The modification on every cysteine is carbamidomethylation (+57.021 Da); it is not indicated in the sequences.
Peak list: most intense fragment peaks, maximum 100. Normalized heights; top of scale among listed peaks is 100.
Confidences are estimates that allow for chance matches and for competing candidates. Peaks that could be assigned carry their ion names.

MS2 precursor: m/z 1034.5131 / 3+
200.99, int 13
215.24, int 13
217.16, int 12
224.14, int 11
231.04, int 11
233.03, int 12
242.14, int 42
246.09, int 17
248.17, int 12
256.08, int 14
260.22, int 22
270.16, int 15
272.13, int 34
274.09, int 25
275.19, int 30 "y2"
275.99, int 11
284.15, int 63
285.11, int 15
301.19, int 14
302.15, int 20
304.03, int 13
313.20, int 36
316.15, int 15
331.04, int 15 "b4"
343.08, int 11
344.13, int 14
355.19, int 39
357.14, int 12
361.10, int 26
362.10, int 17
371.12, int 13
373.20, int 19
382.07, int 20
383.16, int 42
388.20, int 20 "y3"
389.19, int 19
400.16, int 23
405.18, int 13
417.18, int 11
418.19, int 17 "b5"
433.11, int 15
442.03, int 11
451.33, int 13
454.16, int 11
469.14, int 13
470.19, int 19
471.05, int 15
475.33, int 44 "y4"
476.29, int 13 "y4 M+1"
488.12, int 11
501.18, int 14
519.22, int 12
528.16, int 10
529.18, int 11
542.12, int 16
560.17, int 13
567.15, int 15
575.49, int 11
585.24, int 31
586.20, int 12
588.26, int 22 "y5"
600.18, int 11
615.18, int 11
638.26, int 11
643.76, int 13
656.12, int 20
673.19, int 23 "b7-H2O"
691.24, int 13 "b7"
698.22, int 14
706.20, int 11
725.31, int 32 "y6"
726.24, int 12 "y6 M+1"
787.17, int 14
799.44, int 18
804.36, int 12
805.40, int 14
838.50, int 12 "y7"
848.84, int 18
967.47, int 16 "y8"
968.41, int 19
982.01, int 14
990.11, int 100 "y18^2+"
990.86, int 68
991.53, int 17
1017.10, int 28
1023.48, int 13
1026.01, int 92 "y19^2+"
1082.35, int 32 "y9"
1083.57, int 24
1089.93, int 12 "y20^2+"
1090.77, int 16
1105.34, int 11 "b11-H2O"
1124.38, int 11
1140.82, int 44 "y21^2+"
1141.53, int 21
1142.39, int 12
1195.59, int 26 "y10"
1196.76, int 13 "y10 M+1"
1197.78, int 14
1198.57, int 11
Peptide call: TASASCLMTEAPGEVSDAQLDELHLSIKK (prob. 99%)
Molecular formula: C130H217N35O48S2
Theoretical neutral mass: 3100.5057 Da
Precursor mass error: +3.8 ppm
Explained intensity: 30%
From protein: Aspartate--tRNA(Asp/Asn) ligase (aspS, O32038)
Protein's organism: Bacillus subtilis
Measured neutral mass: 3100.517 Da
Residues whose order the peaks leave open: T1-A4, C6-L7, P12-Q19

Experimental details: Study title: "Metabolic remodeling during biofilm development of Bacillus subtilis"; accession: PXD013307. The biological material was derived from Bacillus subtilis subsp. subtilis NCIB 3610 = ATCC 6051 = DSM 10. The proteins had been digested by trypsin. Precursor fragmentation: HCD. MS2 resolution: low (0.5 m/z tolerance).